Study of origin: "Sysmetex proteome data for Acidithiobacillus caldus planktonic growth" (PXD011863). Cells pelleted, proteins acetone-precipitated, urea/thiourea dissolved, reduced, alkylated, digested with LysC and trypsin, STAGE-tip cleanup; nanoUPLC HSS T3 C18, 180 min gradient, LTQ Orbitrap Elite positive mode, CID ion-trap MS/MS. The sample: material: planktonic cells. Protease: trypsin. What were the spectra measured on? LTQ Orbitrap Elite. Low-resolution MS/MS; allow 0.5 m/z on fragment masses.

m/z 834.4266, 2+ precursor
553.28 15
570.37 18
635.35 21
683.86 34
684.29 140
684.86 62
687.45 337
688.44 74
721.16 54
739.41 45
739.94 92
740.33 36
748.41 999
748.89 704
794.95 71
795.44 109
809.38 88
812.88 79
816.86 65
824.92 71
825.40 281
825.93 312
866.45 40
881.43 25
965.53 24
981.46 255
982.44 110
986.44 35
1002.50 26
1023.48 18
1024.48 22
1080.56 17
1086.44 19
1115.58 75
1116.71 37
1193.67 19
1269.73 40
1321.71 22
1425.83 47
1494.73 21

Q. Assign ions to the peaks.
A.
mz,ion
748.41,y13 2+
687.45,y6
825.40,parent-H2O 2+
981.46,b9
982.44,b9 isotope
1115.58,y10
688.44,y6 isotope
866.45,b8
1116.71,y10 isotope
1002.50,y9
1321.71,b12
1193.67,b11
570.37,y5-H2O
1080.56,b10
553.28,b5

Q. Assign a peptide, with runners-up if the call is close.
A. {"GDHSRLAEDVLQATR": "99%"}